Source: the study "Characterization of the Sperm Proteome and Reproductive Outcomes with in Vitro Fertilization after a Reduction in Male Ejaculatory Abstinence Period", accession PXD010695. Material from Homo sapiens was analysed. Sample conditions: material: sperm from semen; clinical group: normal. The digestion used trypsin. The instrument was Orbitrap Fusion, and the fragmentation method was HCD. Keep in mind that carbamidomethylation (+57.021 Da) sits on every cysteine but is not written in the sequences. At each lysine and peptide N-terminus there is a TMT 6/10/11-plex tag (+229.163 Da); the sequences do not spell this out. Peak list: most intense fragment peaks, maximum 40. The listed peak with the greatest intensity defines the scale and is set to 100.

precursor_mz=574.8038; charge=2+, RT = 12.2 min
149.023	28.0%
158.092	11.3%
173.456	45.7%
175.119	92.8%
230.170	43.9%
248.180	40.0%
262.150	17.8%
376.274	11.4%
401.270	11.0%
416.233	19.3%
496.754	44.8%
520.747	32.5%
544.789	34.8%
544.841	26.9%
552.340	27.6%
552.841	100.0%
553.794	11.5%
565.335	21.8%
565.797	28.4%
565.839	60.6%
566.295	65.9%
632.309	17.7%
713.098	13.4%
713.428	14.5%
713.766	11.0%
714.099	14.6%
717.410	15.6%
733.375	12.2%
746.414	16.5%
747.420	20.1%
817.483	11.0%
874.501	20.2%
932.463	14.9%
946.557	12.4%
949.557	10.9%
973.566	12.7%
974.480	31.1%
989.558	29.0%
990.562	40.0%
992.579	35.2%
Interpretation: ADSEWRR
How sure: 75%
Fragment assignments: 158.092 [y1-17], 175.119 [y1], 230.170 [whole tag], 416.233 [b2], 565.797 [precursor-18^2], 566.295 [precursor-17^2], 632.309 [b4], 733.375 [y5], 974.480 [b6]